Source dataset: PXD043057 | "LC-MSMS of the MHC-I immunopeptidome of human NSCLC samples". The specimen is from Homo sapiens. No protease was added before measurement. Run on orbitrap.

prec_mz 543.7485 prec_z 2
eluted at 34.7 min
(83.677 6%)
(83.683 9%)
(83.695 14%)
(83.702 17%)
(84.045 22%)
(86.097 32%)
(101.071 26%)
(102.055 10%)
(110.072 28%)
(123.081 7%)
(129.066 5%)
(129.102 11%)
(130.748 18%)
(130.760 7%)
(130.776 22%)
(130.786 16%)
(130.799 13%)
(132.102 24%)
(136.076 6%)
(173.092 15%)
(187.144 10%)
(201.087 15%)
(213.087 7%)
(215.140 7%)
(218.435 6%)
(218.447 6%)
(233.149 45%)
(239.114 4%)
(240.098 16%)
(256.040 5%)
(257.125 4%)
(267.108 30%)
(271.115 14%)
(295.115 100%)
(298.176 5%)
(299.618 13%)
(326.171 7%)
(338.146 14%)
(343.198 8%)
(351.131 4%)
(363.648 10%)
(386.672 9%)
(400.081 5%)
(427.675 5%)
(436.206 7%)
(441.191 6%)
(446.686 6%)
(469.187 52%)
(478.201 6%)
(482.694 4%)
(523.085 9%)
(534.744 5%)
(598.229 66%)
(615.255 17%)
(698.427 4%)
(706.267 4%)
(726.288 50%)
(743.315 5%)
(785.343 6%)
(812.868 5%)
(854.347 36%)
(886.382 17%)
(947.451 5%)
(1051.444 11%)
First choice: HEAMEQQTI (0.99)
Chemical formula: C44H71N13O17S | Precursor error: +1.2 ppm | Measured neutral mass: 1085.482 Da | Stretches of unproven order: H1-E2
Ions assigned: y1 at 132.102, y2 at 233.149, b2 at 267.108, b3 at 338.146, b4 at 469.187, b5 at 598.229, b5^2 at 299.618, b6 at 726.288, b6^2 at 363.648, b7 at 854.347, b7^2 at 427.675, b8^2 at 478.201, y2-18 at 215.140, y3-18 at 343.198, a2 at 239.114, a4 at 441.191, parent-18^2 at 534.744, int(EA-28) at 173.092, int(EA) at 201.087, int(QQ) at 257.125, imm(E-18) at 84.045, imm(L/I) at 86.097, imm(Q) at 101.071, imm(E) at 102.055, imm(H) at 110.072